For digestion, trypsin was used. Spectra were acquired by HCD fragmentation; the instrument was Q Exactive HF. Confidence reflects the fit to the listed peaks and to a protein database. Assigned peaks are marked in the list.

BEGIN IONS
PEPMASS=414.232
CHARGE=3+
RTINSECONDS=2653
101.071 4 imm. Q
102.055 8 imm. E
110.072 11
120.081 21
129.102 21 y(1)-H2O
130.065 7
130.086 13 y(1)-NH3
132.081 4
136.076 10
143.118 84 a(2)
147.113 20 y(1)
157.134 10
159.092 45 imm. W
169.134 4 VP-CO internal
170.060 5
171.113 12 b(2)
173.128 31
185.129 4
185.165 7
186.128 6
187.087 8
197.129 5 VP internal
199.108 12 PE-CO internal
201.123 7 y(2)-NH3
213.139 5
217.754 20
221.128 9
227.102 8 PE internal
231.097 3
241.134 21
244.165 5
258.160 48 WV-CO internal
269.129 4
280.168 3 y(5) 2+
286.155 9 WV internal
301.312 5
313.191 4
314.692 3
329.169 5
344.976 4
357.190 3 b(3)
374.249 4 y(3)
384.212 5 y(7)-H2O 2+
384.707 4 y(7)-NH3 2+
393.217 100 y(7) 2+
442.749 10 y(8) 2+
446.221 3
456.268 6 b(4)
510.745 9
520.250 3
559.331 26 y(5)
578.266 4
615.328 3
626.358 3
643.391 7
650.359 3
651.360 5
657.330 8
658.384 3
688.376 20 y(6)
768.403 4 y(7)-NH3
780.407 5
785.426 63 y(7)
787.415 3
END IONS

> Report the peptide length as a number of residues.
Peptide length = 11 residues.

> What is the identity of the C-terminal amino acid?
Lysine, written K.

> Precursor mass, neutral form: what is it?
Multiplying (m/z − 1.00728) by 3 gives a neutral mass of 1239.674 Da.

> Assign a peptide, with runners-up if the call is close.
GLWVPEGQRAK (confidence 99%)